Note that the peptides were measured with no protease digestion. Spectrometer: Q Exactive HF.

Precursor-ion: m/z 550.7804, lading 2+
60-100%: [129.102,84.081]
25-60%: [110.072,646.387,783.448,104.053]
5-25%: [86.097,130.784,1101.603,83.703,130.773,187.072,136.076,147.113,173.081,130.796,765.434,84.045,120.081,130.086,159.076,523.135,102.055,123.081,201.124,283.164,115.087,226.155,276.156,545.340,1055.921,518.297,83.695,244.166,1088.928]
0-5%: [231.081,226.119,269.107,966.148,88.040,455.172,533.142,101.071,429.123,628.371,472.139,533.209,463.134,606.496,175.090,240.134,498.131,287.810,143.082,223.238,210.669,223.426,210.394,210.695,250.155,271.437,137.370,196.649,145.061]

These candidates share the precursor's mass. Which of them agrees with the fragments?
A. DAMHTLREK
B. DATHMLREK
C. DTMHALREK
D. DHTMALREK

Candidate A.

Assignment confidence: confident, 99%
Interpreted peaks: 129.10 = y1-H2O | 84.08 = K-NH3 immonium | 110.07 = H immonium | 646.39 = y5 | 783.45 = y6 | 104.05 = M immonium | 86.10 = L/I immonium | 187.07 = b2 | 147.11 = y1 | 765.43 = y6-H2O | 84.05 = E-H2O immonium | 130.09 = y1-NH3 | 159.08 = a2 | 102.06 = E immonium | 276.16 = y2 | 545.34 = y4 | 88.04 = a1 | 455.17 = b4